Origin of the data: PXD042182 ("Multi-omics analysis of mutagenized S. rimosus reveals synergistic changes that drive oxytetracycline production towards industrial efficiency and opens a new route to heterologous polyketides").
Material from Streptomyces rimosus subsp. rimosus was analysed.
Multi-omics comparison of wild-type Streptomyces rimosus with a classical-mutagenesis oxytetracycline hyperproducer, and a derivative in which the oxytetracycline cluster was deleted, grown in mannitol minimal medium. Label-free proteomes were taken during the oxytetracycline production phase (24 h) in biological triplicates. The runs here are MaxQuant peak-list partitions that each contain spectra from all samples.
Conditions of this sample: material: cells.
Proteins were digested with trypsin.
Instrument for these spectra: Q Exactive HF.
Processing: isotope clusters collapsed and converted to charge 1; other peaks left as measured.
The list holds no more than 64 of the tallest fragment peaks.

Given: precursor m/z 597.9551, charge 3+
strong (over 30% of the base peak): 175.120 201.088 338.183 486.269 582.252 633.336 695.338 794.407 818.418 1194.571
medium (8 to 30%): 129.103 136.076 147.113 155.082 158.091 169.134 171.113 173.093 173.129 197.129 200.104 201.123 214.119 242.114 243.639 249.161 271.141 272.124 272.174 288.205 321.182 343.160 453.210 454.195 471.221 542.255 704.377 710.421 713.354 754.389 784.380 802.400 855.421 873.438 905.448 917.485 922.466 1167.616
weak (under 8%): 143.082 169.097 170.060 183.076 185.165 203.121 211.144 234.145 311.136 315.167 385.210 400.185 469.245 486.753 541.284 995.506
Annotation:
175.120 y1
338.183 y2
453.210 y3
582.252 y4
695.338 y5
794.407 y6
922.466 y7
201.088 b2
272.124 b3
343.160 b4
471.221 b5
542.255 b6
158.091 y1-NH3
183.076 b2-H2O
454.195 b5-NH3
173.093 a2
315.167 a4
143.082 internal AA
200.104 internal AQ
271.141 internal AAQ
400.185 internal EAAQ
136.076 immonium Y
Best hit: AEAAQAEAQQVLEDYR
Probability correct: 0.99
Close rivals: -
Chemical formula: C75H118N22O29 | Calculated monoisotopic mass: 1790.8435 Da | Bond coverage: 12 of 15 | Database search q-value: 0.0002 | Protein match: ATP synthase subunit b (atpF, A0ABY3YYV7) | Location: 63-78 | Taxon: Streptomyces rimosus